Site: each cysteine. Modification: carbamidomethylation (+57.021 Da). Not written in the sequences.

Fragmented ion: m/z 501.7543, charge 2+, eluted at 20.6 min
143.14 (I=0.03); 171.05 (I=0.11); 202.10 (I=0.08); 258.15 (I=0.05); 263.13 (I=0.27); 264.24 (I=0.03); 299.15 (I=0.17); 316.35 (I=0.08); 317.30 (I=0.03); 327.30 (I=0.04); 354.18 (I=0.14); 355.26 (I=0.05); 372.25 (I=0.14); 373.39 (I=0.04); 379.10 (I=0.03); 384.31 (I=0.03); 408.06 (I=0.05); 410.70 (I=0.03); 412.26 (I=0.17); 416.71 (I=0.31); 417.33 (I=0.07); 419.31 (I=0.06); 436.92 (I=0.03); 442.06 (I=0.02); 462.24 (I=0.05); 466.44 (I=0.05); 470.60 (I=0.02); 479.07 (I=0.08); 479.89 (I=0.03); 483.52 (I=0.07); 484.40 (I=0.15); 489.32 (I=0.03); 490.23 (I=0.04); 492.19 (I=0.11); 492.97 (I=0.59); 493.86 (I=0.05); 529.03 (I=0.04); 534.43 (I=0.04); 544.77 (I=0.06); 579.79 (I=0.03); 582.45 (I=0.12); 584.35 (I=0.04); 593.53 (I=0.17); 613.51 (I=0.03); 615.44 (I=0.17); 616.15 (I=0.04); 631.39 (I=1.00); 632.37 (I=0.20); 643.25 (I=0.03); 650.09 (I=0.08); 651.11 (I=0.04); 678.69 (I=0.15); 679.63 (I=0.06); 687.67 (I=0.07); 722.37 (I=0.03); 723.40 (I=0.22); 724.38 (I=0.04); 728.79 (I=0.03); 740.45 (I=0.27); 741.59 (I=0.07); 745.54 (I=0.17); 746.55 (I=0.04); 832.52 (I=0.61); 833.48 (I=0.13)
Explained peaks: 263.13 y2, 419.31 y3, 534.43 y4, 631.39 y5, 316.35 y5++, 745.54 y6, 832.52 y7, 416.71 y7++, 171.05 b2, 258.15 b3, 372.25 b4, 584.35 b6, 740.45 b7, 354.18 b4-H2O, 722.37 b7-H2O, 723.40 b7-NH3, 143.14 a2, 492.97 precursor-H2O++, 632.37 y5 M+1, 724.38 b7-NH3 M+1, 741.59 b7 M+1, 746.55 y6 M+1, 833.48 y7 M+1
Candidate peptides:
#1 AVSNPDRPF (0.99)
Modified residues: none
Chemical formula: C44H67N13O14
Theoretical neutral mass: 1001.4930 Da
Share of listed intensity explained: 64%
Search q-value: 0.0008
From protein: Phosphoglycerate kinase (pgk, P40924)
Residues: 181-189
Measured neutral mass: 1001.494 Da
Peptide ends: one end was not made by the enzyme

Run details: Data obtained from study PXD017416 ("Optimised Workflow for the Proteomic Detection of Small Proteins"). Sample organism: Bacillus subtilis subsp. subtilis str. 168. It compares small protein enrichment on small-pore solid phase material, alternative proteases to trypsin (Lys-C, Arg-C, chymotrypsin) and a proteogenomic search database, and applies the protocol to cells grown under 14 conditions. Recorded for this sample: strain: 168 trp+; material: cells (intracellular proteins); extract: Lys-C digest; method: LTQ Orbitrap Elite, CID. The peptides come from proteins digested with trypsin. For these spectra the fragmentation method was CID. MS2 resolution: low (0.5 m/z tolerance).